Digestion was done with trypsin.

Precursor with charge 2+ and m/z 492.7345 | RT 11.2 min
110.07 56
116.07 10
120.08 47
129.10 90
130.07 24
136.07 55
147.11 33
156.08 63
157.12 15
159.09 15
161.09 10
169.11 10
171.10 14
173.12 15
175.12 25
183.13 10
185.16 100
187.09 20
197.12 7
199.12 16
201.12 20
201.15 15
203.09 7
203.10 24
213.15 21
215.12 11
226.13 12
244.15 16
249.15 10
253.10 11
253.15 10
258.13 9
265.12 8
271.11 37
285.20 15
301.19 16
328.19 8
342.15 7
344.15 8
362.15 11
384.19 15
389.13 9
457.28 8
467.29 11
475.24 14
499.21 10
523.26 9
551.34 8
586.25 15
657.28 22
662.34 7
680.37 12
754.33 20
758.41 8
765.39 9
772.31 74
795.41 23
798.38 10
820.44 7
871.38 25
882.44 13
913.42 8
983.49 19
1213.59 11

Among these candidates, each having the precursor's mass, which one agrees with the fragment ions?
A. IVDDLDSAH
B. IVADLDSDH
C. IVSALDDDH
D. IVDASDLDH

Candidate D: IVDASDLDH. For the b and y ions, the match counts are 5 for A, 5 for B, 4 for C and 9 for D.

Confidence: confident
Peak labels:
immonium H 110.07
y1 156.08
y2 271.11
b3 328.19
int(DLD) 344.15
y3 384.19
int(DASD) 389.13
y4 499.21
y5 586.25
y6 657.28
y7 772.31
y8 871.38